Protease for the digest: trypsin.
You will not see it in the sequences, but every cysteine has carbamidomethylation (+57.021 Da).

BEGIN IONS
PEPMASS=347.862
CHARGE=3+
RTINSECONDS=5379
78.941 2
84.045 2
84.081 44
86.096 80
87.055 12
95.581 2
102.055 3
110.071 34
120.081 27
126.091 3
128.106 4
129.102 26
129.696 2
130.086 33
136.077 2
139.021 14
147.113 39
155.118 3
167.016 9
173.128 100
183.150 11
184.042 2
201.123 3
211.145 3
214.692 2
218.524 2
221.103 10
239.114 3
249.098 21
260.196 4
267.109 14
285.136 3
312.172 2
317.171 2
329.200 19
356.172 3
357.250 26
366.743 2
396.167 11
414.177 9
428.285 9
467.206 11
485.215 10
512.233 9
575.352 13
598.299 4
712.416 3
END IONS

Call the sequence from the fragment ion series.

Converting the precursor at m/z 347.862 (3+) to neutral mass gives 1040.564 Da.

Series: y; read from: C-terminus; start: water plus a proton (19.018):
y1 147.113: +128.095 = K
y2 260.196: +113.083 = L/I
y3 357.250: +97.054 = P
y4 428.285: +71.035 = A
y5 575.352: +147.067 = F
y6 712.416: +137.064 = H
Delta mass, final y ion to intact peptide (MH+): 329.16 = an unresolved gap

What the steps support is [329.16 Da]HFAPLK; they leave the rest open. Mass does not tell L from I, so L stands for either.

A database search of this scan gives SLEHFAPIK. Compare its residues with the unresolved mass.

329.16: SLE, 329.159 by calculation
The whole peptide comes to 1040.565 Da, against 1040.564 measured.

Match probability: 99%
Assignments: {"y1": 147.113, "y2": 260.196, "y3": 357.250, "y4": 428.285, "y5": 575.352, "y6": 712.416, "b2": 201.123, "y1-H2O": 129.102, "y1-NH3": 130.086, "a2": 173.128, "internal PI-CO": 183.150, "internal PI": 211.145, "internal EH-CO": 239.114, "internal EH-H2O": 249.098, "internal EH": 267.109, "internal HF": 285.136, "internal HFA": 356.172, "internal EHF-H2O": 396.167, "internal EHF": 414.177, "internal EHFA": 485.215, "imm. E-H2O": 84.045, "imm. K-NH3": 84.081, "imm. L/I": 86.096, "imm. E": 102.055, "imm. H": 110.071, "imm. F": 120.081}